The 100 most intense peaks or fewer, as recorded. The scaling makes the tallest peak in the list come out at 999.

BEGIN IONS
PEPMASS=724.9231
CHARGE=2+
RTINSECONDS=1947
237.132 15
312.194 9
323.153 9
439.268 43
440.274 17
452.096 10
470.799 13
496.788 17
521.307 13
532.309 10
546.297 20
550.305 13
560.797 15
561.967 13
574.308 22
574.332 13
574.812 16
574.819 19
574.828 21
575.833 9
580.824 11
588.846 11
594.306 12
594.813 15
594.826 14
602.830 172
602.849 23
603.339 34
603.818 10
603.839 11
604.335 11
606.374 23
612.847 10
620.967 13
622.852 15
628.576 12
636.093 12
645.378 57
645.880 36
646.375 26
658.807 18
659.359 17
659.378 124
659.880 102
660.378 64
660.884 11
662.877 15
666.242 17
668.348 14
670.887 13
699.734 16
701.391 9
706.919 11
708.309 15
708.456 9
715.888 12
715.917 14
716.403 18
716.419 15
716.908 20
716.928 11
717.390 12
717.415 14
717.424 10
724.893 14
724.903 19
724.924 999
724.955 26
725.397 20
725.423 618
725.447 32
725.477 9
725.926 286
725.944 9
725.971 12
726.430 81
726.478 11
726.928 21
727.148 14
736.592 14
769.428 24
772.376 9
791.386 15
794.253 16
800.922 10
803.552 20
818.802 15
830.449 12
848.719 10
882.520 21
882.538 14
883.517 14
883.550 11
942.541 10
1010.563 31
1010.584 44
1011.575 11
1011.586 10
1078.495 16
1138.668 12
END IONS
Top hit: GPRPVVYLQHGLL, probability 0.99
Modifications: none | Chemical formula: C68H109N19O16 | Calculated monoisotopic mass: 1447.8300 Da | Error: +1.2 ppm | Share of listed intensity explained: 72% | Cleavages seen: 10 of 12 | Protein match: Lysosomal acid lipase/cholesteryl ester hydrolase (Lipa, Q9Z0M5) | Protein positions: 75-87 | Taxon: Mus musculus | Measured neutral mass: 1447.832 Da | Order not shown by the fragments: G1-R3
Explained peaks: 439.268 y4, 440.274 y4 13C, 496.788 b9-H2O^2, 521.307 y9^2, 550.305 y5-NH3, 574.332 b10^2, 602.830 b11^2, 606.374 b6, 659.378 b12^2, 659.880 b12^2 13C, 660.378 b12^2 13C2, 660.884 b12^2 13C3, 715.917 precursor-H2O^2, 716.403 precursor-NH3^2, 716.419 precursor-H2O^2 13C, 716.908 precursor-NH3^2 13C, 716.928 precursor-H2O^2 13C2, 717.415 precursor-NH3^2 13C2, 717.424 precursor-H2O^2 13C3, 724.924 precursor^2, 725.423 precursor^2 13C, 725.926 precursor^2 13C2, 726.430 precursor^2 13C3, 769.428 b7, 882.520 b8, 883.517 b8 13C, 942.541 y8, 1010.584 b9, 1011.586 b9 13C, 1138.668 y10

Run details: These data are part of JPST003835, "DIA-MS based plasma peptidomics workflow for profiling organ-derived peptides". This one is from Mus musculus. The sample: material: liver; extract: endogenous peptide extract. Which protease was used? None; the peptides were measured undigested. Run on timsTOF HT.